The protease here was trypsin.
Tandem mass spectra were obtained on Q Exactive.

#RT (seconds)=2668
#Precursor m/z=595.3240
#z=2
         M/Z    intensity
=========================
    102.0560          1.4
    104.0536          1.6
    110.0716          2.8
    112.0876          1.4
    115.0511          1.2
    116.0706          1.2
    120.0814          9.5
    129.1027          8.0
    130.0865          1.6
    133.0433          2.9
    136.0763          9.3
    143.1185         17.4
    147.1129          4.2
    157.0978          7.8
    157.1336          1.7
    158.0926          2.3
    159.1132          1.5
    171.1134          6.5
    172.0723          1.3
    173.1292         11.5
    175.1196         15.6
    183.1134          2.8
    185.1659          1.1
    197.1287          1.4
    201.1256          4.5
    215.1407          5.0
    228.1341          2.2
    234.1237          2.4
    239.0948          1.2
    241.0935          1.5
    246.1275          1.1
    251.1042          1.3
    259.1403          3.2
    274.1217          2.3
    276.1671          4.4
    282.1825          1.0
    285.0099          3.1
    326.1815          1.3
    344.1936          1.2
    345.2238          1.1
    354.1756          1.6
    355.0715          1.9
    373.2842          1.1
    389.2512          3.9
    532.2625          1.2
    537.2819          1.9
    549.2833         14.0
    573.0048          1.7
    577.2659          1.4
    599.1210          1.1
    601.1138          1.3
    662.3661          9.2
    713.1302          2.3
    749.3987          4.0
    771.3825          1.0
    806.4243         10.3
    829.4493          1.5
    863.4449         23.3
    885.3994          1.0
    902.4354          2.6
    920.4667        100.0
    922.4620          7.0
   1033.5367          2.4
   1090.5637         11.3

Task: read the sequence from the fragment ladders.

The neutral mass is 1188.633 Da for the 2+ precursor at m/z 595.3240.

The y series is read from the C-terminus and starts from water plus a proton (19.018):
y1 175.1196: +156.1018 = R
y2 276.1671: +101.0475 = T
y3 389.2512: +113.0841 = L/I
y4 549.2833: +160.0321 = C(+57.02)
y5 662.3661: +113.0828 = L/I
y6 749.3987: +87.0326 = S
y7 806.4243: +57.0256 = G
y8 863.4449: +57.0206 = G
y9 920.4667: +57.0218 = G
y11 1090.5637: +170.0970 = a mass that would fit A + V, or G + L/I
Going from the last y ion to the whole peptide (MH+): 99.08 = V

From these steps alone: V<170.0970>GGGSLC[Carbamidomethyl]LTR. Any L could be I.

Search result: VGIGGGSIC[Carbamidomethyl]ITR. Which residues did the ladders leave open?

GI accounts for the 170.0970 gap (calc. 170.106).
The peptide's calculated mass is 1188.628 Da.

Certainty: secure, 99%
Peak labels:
- imm(R-NH3), 112.0876
- int GG, 115.0511
- a2+, 129.1027
- imm(C(cam)), 133.0433
- int GI-CO, 143.1185
- b2+, 157.0978
- y1-NH3+, 158.0926
- int GI, 171.1134
- int GGG, 172.0723
- int SI-CO, 173.1292
- y1+, 175.1196
- int SI-H2O, 183.1134
- int IT-H2O, 197.1287
- int SI, 201.1256
- int IT, 215.1407
- int GIG, 228.1341
- int IC[Carbamidomethyl]-CO, 246.1275
- y2-NH3+, 259.1403
- int IC[Carbamidomethyl], 274.1217
- y2+, 276.1671
- y3+, 389.2512
- y4-NH3+, 532.2625
- y11-NH3++, 537.2819
- y4+, 549.2833
- y5+, 662.3661
- y6+, 749.3987
- y7+, 806.4243
- y8+, 863.4449
- y9+, 920.4667
- y11+, 1090.5637